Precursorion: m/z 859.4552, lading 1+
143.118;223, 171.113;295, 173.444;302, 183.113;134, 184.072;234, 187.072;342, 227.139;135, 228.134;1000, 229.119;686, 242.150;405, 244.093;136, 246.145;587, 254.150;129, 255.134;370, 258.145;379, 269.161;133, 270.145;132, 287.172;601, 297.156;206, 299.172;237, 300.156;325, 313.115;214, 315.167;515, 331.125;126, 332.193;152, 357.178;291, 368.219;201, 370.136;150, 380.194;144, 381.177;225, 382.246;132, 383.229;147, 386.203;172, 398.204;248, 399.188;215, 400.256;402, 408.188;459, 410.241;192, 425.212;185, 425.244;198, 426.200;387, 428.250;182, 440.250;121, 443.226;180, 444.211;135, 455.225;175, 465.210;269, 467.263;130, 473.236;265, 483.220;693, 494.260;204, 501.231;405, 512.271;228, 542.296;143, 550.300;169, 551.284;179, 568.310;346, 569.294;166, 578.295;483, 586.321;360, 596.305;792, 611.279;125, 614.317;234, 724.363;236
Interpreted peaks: 187.072 [b2] | 228.134 [y2-H2O] | 246.145 [y2] | 258.145 [internal LGS] | 299.172 [internal GLQ] | 300.156 [b3] | 315.167 [internal LGSG] | 357.178 [b4] | 386.203 [internal SGLQ] | 426.200 [b5-H2O] | 444.211 [b5] | 473.236 [a6] | 483.220 [b6-H2O] | 501.231 [b6] | 542.296 [y6-H2O] | 586.321 [a7] | 596.305 [b7-H2O] | 614.317 [b7] | 724.363 [b8-H2O]
Likeliest peptide: GELGSGLQV
Confidence: almost certain, 99%
Elemental formula: C36H62N10O14
Calculated mass: 858.4447 Da
Explained intensity: 42%
Backbone bonds with an ion: 6 of 8
Protein match: Solute carrier family 52, riboflavin transporter, member 2 (SLC52A2, Q9HAB3)
Protein's organism: Homo sapiens
Neutral mass: 858.448 Da

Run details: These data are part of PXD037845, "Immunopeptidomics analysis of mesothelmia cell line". Sampled organism(s): Homo sapiens. Digestion enzyme: none used. Mass spectrometer used: Orbitrap Fusion.